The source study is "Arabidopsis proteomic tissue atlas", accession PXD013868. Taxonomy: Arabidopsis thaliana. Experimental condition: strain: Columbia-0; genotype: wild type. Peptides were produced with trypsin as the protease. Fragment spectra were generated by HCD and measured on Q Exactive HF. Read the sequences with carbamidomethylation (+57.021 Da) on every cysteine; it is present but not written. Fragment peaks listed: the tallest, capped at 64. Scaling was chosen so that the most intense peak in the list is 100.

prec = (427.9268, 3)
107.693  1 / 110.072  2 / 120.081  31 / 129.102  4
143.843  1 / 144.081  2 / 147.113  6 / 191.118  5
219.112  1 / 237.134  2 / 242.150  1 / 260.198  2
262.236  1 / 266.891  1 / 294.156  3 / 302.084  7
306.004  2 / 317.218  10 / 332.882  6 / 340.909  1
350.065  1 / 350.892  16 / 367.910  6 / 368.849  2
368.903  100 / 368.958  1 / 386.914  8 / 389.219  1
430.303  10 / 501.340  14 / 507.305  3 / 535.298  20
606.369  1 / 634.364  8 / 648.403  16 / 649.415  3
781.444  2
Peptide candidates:
* VHGLAGVFALGLK (secure)
Mods: none
Explained intensity: 47%
Bond coverage: 9 of 12
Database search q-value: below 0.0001
Observed mass: 1280.759 Da
Order not shown by the fragments: V1-H2, L4-G6
Explained peaks:
147.113 y1
260.198 y2
317.218 y3
430.303 y4
501.340 y5
648.403 y6
237.134 b2
294.156 b3
535.298 b6
634.364 b7
129.102 y1-H2O
507.305 a6
606.369 a7
191.118 int(FA-CO)
219.112 int(FA)
242.150 int(GLA)
389.219 int(FALG)
110.072 imm. H
120.081 imm. F